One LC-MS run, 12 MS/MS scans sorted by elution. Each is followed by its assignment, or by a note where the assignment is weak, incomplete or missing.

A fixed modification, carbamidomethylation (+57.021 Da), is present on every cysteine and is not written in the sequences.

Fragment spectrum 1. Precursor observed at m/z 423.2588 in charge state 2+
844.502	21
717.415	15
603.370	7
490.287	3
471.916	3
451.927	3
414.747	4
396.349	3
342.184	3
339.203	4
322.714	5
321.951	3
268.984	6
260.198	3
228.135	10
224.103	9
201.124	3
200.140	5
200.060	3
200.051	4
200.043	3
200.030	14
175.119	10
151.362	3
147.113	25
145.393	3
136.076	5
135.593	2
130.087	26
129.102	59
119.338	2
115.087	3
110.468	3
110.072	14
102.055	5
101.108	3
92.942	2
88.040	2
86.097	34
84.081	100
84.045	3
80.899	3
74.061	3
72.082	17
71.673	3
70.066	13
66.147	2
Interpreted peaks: 84.081 (imm(K-NH3)) | 129.102 (y1-H2O) | 86.097 (imm(L/I)) | 130.087 (y1-NH3) | 147.113 (y1) | 717.415 (y6) | 603.370 (y5) | 102.055 (imm(E)) | 339.203 (b3-NH3) | 414.747 (p-NH3^2) | 84.045 (imm(E-H2O)) | 490.287 (y4) | 74.061 (imm(T)) | 260.198 (y2) | 101.108 (a1)
Matches: {"KNIETLK": "highly likely"}

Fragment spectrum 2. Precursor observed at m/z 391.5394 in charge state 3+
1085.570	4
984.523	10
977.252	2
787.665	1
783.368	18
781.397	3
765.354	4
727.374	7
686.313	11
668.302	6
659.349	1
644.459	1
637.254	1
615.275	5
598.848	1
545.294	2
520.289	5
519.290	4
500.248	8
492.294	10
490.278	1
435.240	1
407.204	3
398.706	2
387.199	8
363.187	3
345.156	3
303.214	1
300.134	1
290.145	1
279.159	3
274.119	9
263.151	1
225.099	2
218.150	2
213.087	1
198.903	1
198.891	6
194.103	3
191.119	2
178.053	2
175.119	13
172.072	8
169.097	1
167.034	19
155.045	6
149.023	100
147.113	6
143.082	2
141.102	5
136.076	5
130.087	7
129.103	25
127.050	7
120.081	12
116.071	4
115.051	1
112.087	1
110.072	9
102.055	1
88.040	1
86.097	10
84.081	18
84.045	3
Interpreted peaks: -
Matches: none found

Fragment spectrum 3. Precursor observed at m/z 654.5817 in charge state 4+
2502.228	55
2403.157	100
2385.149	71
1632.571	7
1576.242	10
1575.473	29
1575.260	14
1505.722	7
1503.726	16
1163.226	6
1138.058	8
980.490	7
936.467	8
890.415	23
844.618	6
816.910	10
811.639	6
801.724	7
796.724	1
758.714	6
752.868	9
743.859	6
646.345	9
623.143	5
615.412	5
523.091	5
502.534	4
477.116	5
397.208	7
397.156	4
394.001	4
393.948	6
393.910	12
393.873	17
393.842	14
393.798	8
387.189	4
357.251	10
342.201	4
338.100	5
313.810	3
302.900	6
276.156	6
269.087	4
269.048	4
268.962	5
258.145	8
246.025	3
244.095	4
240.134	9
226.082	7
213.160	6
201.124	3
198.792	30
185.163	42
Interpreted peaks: 2403.157 (y21) | 2385.149 (y21-H2O) | 2502.228 (y22) | 185.163 (a2) | 890.415 (y7) | 1503.726 (y13) | 646.345 (y5) | 936.467 (y16-NH3^2) | 258.145 (y2-H2O) | 226.082 (int EN-H2O) | 980.490 (y17^2) | 801.724 (y21^3) | 213.160 (b2) | 743.859 (y13-NH3^2) | 758.714 (y20^3) | 276.156 (y2) | 244.095 (int EN) | 387.189 (y3-H2O) | 342.201 (b3)
Matches: {"IVENEAAEKKPESTAKEDIQEEK": "highly likely"}

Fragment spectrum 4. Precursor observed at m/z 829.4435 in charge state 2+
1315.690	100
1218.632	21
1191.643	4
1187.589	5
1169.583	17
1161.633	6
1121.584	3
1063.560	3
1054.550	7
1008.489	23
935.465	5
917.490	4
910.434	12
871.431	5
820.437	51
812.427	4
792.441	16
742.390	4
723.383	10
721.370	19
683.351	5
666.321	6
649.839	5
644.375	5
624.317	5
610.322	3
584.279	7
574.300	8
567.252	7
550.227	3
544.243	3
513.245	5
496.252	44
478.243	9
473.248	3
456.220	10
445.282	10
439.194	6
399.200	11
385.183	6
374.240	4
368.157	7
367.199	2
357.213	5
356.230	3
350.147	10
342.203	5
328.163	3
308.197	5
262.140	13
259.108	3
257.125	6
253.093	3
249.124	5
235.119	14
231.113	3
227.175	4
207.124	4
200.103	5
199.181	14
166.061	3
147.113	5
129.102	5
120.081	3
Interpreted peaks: 1315.690 (y11) | 820.437 (p-NH3^2) | 496.252 (y4) | 1008.489 (y8) | 1218.632 (y10) | 721.370 (int PPLHEF) | 235.119 (int PH) | 199.181 (a2) | 262.140 (y2) | 399.200 (y3) | 350.147 (int PHD) | 723.383 (int PLHEFV) | 478.243 (y4-H2O) | 574.300 (int PPLHE) | 1161.633 (b10) | 129.102 (y1-H2O) | 871.431 (y7) | 147.113 (y1) | 308.197 (int PPL) | 342.203 (b3) | 624.317 (int PLHEF) | 513.245 (int HEFV) | 742.390 (y6) | 227.175 (b2) | 207.124 (int PH-CO) | 1121.584 (y9) | 120.081 (imm(F)) | 253.093 (int HD)
Matches: {"LIDPPLHEFVPHDK at M+1": "highly likely"}

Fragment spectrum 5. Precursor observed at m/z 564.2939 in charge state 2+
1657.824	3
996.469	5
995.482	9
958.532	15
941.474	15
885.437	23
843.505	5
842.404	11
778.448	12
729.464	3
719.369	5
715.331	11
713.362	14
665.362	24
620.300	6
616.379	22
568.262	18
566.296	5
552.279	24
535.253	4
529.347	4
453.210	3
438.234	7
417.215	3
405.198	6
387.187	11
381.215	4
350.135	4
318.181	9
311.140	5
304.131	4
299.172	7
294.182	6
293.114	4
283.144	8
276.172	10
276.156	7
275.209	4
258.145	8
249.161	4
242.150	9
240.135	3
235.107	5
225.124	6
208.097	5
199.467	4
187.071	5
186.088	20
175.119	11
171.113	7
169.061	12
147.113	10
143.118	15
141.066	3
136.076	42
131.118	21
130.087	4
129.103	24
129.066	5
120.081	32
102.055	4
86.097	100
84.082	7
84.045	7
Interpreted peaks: 86.097 (imm(L/I)) | 136.076 (imm(Y)) | 120.081 (imm(F)) | 665.362 (y6) | 552.279 (y5) | 129.103 (y1-H2O) | 778.448 (y7) | 169.061 (b2-H2O) | 276.172 (y2-H2O) | 147.113 (y1) | 438.234 (y4) | 84.082 (imm(K-NH3)) | 84.045 (imm(E-H2O)) | 294.182 (y2) | 235.107 (int SF) | 187.071 (b2) | 102.055 (a1) | 130.087 (y1-NH3) | 535.253 (y5-NH3) | 350.135 (b3) | 381.215 (y3)
Matches: {"EGYLINGSFK": "almost certain"}
Probable co-eluting peptide: GQVEFLYDR, 2+, precursor 563.78. Ions: 175.119 (y1) | 186.088 (b2) | 453.210 (y3) | 566.296 (y4) | 713.362 (y5) | 842.404 (y6) | 941.474 (y7)

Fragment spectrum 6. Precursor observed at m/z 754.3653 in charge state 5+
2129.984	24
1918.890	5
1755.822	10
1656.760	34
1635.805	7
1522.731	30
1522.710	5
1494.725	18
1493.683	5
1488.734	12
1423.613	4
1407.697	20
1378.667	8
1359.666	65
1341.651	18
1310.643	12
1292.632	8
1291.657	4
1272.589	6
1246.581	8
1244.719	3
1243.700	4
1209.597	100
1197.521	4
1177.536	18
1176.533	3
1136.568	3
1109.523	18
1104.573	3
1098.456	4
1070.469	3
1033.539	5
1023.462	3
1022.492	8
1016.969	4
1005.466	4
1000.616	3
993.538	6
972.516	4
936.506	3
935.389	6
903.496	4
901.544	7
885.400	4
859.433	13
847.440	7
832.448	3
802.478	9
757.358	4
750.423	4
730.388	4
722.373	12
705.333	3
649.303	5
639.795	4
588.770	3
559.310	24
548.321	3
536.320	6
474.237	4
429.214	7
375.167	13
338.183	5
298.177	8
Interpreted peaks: -
Matches: unassigned
Part of the spectrum fits: IHSPIHLSNTSGDYIPNYVYDDQYIHYPLDSK, 5+, precursor 753.77. Ions: 338.183 (b3) | 548.321 (b5) | 559.310 (y5) | 722.373 (y6) | 859.433 (y7) | 972.516 (y8) | 1359.666 (b13) | 1378.667 (y11) | 1493.683 (y12) | 1522.731 (b14) | 1635.805 (b15) | 1656.760 (y13) | 1755.822 (y14) | 1918.890 (y15) | 2129.984 (y17)

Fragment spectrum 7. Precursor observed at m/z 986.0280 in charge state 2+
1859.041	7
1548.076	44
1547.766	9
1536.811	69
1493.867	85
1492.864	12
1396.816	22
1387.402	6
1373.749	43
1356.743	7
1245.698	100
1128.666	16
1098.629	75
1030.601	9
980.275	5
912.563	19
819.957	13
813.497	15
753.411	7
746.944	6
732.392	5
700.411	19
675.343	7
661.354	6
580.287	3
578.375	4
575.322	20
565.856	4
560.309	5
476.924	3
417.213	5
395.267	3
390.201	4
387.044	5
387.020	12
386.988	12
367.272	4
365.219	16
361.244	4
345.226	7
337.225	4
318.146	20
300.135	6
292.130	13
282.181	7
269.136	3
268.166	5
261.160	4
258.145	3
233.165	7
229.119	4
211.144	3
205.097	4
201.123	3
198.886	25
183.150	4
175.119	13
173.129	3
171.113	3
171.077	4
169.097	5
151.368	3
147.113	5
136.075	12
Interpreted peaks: 1245.698 (y11) | 1098.629 (y10) | 1536.811 (y13) | 1373.749 (y12) | 318.146 (b3-H2O) | 700.411 (y6) | 912.563 (y8) | 813.497 (y7) | 175.119 (y1) | 292.130 (int YQ) | 136.075 (imm(Y)) | 417.213 (b4-H2O) | 229.119 (int EV) | 205.097 (int FG) | 173.129 (int TV-CO) | 201.123 (int TV)
Matches: {"FSTVYQFGEVLAQNLVR": "highly likely"}

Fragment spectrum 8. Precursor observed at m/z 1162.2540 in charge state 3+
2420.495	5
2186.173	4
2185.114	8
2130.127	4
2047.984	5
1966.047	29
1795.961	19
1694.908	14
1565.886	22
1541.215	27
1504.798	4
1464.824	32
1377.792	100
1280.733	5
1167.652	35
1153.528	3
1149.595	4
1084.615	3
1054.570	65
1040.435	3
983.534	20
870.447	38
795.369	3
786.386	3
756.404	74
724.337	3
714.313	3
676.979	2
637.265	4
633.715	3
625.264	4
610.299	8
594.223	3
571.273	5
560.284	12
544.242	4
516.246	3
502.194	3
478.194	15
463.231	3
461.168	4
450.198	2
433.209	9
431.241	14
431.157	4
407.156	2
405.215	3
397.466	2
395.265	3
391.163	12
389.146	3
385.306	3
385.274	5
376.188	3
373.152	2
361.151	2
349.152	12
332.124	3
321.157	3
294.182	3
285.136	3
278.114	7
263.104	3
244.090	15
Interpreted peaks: -
Matches: none found
Part of the spectrum fits: AYNEFGIDFIQGYGLTETSPIIALNPVEHFK, 3+, precursor 1161.92. Ions: 294.182 (y2) | 349.152 (b3) | 431.241 (y3) | 478.194 (b4) | 560.284 (y4) | 625.264 (b5) | 756.404 (y6) | 795.369 (b7) | 870.447 (y7) | 983.534 (y8) | 1054.570 (y9) | 1167.652 (y10) | 1280.733 (y11) | 1377.792 (y12) | 1464.824 (y13) | 1694.908 (y15) | 1795.961 (y16)

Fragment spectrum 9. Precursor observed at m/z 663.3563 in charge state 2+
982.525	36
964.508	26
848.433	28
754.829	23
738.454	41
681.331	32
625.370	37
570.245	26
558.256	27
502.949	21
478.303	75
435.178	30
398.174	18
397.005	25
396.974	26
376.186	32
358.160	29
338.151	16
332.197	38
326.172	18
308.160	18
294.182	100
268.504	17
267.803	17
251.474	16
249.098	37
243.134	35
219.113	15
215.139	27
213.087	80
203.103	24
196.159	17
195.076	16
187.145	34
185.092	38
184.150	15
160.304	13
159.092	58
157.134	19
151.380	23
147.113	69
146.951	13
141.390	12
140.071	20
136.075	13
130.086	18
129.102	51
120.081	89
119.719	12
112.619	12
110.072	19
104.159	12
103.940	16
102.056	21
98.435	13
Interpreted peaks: -
Matches: no reliable match

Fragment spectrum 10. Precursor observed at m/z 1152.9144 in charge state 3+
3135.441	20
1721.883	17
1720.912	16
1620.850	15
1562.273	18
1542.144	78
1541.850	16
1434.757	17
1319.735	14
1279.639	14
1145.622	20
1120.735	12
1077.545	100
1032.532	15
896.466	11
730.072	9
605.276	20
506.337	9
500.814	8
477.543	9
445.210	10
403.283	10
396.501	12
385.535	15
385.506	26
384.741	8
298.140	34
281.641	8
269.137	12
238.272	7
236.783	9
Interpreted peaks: -
Matches: no peptide assigned

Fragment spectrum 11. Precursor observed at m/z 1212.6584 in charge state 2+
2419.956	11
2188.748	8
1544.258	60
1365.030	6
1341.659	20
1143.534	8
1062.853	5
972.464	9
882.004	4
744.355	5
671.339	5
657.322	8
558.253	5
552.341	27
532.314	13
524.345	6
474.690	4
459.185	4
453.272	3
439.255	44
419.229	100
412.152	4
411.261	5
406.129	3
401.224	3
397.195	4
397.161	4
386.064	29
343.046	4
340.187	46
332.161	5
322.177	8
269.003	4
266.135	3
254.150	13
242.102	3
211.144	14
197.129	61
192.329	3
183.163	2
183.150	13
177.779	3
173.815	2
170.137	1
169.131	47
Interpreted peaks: -
Matches: no reliable match

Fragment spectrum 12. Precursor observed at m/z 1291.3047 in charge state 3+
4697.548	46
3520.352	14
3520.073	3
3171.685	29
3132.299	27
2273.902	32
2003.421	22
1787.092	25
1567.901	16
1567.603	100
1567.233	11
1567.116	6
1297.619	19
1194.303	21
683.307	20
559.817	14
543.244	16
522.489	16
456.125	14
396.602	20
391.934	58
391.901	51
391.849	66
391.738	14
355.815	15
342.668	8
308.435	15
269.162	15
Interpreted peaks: -
Matches: unassigned

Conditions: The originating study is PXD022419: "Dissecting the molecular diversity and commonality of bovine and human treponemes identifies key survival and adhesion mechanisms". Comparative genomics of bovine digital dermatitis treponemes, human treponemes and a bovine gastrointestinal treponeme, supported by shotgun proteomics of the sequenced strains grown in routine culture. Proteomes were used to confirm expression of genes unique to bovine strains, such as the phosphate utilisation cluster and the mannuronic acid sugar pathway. Recorded for this sample: organism: Treponema phagedenis; material: cell pellet. Digest: trypsin. Instrument = Q Exactive.